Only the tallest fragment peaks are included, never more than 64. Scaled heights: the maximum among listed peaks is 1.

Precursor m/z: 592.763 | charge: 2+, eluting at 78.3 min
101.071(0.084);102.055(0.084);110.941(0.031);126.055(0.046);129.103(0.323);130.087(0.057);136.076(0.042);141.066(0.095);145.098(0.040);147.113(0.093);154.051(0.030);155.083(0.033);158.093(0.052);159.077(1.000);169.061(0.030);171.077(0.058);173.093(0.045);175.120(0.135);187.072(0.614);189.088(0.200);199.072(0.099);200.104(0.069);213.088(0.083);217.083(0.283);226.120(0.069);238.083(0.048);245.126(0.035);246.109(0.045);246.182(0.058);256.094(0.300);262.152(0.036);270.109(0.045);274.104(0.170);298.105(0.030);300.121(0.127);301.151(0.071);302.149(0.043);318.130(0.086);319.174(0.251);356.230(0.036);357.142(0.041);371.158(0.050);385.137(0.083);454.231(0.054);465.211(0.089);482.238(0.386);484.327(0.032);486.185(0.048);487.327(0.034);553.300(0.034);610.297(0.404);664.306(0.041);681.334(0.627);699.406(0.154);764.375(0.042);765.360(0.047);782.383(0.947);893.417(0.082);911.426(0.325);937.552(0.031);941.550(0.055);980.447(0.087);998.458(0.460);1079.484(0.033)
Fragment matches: [(101.071, "imm. Q"), (102.055, "imm. E"), (136.076, "imm. Y"), (145.098, "internal-TA-CO"), (155.083, "internal-TA-H2O"), (158.093, "y1-NH3"), (159.077, "a2"), (169.061, "b2-H2O"), (173.093, "internal-TA"), (175.120, "y1"), (187.072, "b2"), (189.088, "internal-SE-CO"), (199.072, "internal-SE-H2O"), (200.104, "internal-AQ"), (217.083, "internal-SE"), (245.126, "y2-NH3"), (246.109, "a3"), (256.094, "b3-H2O"), (262.152, "y2"), (274.104, "b3"), (300.121, "internal-SET-H2O"), (301.151, "internal-TAQ"), (302.149, "y3-NH3"), (318.130, "internal-SET"), (319.174, "y3"), (385.137, "b4-H2O"), (465.211, "y4-NH3"), (482.238, "y4"), (486.185, "b5-H2O"), (610.297, "y5"), (664.306, "y6-NH3"), (681.334, "y6"), (764.375, "y7-H2O"), (765.360, "y7-NH3"), (782.383, "y7"), (893.417, "y8-H2O"), (911.426, "y8"), (980.447, "y9-H2O"), (998.458, "y9")]
Assignment: DASETAQYGSR
Reliability: high, 99%
Mods: none | Elemental formula: C47H73N15O21 | Matched intensity: 83% | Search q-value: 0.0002
Probably co-isolated: KLNKPDLQVK, charge 2, m/z 591.86; its peaks: y1 147.113, y2 246.182, b3 356.230, b4 484.327, y4 487.327, y6 699.406, b8 937.552, y8 941.550

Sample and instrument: Sample details: organism: human gut metagenome; material: feces; clinical group: healthy. Proteins were cut into peptides with trypsin. Instrument: orbitrap (fragmentation by HCD).